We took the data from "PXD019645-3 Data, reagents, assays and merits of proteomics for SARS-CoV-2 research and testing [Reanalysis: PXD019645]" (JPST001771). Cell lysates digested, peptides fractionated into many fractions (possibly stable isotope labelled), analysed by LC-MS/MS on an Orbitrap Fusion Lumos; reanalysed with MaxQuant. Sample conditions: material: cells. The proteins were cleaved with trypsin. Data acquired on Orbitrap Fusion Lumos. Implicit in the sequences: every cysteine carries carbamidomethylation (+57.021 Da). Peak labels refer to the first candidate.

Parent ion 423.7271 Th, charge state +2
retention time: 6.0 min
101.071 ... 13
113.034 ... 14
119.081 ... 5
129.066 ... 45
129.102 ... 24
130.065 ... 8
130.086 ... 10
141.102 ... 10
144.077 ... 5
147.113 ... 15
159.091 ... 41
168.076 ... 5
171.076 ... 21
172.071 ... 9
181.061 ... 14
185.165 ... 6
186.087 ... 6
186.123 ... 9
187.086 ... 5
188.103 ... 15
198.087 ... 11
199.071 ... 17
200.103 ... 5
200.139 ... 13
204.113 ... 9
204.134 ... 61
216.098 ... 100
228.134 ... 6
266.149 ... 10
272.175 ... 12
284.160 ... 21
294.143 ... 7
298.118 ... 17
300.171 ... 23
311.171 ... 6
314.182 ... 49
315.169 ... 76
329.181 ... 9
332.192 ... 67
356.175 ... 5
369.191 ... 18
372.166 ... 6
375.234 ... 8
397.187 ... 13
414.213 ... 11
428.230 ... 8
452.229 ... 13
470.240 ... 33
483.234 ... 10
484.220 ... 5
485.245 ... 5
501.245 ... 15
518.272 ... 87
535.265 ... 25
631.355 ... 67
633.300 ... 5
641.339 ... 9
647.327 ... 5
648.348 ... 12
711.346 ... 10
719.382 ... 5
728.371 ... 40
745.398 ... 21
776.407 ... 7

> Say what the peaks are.
y1 (147.113), y2 (204.134), y3 (332.192), y4 (518.272), y5 (631.355), y6 (745.398), b2 (216.098), b3 (329.181), y1-18 (129.102), y1-17 (130.086), y2-18 (186.123), y3-18 (314.182), y3-17 (315.169), y4-17 (501.245), y6-17 (728.371), b2-18 (198.087), b2-17 (199.071), b3-18 (311.171), a2 (188.103), internal QG (186.087), internal NL-28 (200.139), internal NL (228.134), internal LW-28 (272.175), internal LW (300.171), internal WQG (372.166), internal NLW (414.213), internal LWQ (428.230), Q immonium (101.071), W immonium (159.091)

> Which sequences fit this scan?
{"TNLWQGK": "very strong, 99%"}

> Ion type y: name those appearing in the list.
y1, y2, y3, y4, y5 and y6.